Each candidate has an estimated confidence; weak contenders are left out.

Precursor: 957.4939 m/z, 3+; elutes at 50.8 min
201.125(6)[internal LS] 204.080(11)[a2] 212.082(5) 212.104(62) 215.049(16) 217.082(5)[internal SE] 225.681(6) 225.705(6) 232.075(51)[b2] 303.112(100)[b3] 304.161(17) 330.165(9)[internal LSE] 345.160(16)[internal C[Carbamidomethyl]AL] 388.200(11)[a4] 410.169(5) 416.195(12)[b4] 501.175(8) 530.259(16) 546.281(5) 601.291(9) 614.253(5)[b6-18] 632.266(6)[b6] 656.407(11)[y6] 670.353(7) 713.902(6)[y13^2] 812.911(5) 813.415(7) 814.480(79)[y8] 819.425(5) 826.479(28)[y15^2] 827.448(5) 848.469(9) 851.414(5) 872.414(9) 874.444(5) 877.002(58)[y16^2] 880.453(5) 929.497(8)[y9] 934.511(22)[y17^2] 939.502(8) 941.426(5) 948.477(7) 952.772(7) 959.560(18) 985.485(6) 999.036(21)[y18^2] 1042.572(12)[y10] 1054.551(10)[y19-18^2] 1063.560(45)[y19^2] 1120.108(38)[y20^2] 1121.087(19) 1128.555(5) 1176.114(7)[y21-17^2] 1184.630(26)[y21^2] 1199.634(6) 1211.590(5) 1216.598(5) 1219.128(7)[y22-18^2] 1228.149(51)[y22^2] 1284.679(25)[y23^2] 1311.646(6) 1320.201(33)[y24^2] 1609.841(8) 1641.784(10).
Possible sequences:
1. AC[Carbamidomethyl]ALSELEEDTPKRVELDGTPVSVVR	firm, 99%
Modifications: carbamidomethylation on C2
Formula: C121H204N34O44S
Intensity explained: 69%
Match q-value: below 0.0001
Source protein: Non-heme iron oxygenase ferredoxin subunit (OGH68_08315, A0ABY6I418)
Protein positions: 6-31
Species: Streptomyces peucetius
Order taken from the database: A1-C2, P12-K13, R14-E16, G19-T20, P21-R26

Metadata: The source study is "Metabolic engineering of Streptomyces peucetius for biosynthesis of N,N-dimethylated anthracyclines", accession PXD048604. Species of origin: Streptomyces peucetius subsp. caesius. For digestion, trypsin was used. Tandem mass spectra were obtained on Q Exactive HF by means of HCD fragmentation.